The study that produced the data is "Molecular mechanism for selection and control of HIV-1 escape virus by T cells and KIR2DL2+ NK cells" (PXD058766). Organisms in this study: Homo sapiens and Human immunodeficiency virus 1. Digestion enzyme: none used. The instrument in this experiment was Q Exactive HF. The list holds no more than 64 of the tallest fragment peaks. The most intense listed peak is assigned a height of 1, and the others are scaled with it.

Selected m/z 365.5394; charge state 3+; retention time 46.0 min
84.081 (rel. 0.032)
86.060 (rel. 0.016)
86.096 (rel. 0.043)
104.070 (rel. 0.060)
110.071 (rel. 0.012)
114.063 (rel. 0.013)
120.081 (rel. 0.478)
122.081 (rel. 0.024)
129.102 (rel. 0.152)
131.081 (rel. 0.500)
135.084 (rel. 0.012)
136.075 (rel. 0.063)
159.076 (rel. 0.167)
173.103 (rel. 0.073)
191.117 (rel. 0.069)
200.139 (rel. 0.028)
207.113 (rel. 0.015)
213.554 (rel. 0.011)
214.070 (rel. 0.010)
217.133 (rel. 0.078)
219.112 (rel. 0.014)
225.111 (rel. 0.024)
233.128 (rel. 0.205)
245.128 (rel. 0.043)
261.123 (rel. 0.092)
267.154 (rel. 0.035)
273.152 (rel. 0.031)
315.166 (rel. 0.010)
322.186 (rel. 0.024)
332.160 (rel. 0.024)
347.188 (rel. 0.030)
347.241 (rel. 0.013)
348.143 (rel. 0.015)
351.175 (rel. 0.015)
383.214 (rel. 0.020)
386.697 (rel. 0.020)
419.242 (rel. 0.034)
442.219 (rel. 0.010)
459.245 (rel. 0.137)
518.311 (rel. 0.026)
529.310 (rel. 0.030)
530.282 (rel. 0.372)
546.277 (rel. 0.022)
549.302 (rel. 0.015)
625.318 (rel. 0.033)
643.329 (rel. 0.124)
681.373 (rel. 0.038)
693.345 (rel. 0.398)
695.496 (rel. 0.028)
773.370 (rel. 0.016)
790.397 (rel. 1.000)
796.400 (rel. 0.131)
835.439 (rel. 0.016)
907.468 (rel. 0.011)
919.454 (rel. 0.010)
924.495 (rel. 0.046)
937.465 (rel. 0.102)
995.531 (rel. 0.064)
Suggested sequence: VAKDYVRLM
How sure: highly likely
Competing matches: none found
Mods: none; Formula: C49H83N13O13S; Calculated monoisotopic mass: 1093.5954 Da; Mass error: +0.9 ppm; Intensity explained: 10%; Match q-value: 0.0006; From protein: GTP-binding protein 4 (GTPBP4, Q9BZE4); Residues: 109-117; Protein's organism: Homo sapiens
Annotation:
* 796.400 = y6
* 995.531 = y8
* 136.075 = imm Y
* 924.495 = y7
* 86.096 = imm L/I
* 681.373 = y5
* 419.242 = y3
* 84.081 = imm K-NH3
* 518.311 = y4
* 907.468 = y7-NH3